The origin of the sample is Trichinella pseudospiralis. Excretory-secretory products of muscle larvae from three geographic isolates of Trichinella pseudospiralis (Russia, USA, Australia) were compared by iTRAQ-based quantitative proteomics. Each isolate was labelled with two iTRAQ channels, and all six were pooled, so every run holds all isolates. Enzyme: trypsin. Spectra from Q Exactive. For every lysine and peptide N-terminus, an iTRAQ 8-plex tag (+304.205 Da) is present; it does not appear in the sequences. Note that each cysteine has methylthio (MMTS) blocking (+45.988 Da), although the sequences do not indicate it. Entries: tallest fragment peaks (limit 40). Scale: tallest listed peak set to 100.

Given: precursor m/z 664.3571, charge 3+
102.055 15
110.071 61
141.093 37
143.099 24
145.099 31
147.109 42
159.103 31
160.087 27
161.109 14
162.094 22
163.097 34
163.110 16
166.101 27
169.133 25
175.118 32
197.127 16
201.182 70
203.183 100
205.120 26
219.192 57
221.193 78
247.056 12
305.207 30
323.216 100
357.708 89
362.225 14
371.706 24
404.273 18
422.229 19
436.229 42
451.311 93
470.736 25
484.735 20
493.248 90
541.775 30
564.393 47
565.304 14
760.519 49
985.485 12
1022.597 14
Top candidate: VSNHENPCPVIK (0.99)
Modified residues: only the fixed ones | Precursor mass error: -4.8 ppm | Explained intensity: 35% | Backbone bonds with an ion: 8 of 11 | Observed mass: 1990.049 Da | Residues whose order the peaks leave open: S2-H4, P9-V10
Interpreted peaks: y1 (451.311); y2 (564.393); y4 (760.519); b1 (404.273); b4^2 (371.706); b5^2 (436.229); b6 (985.485); b6^2 (493.248); b7^2 (541.775); b6-17^2 (484.735); imm. E (102.055); imm. H (110.071); tag ion (305.207)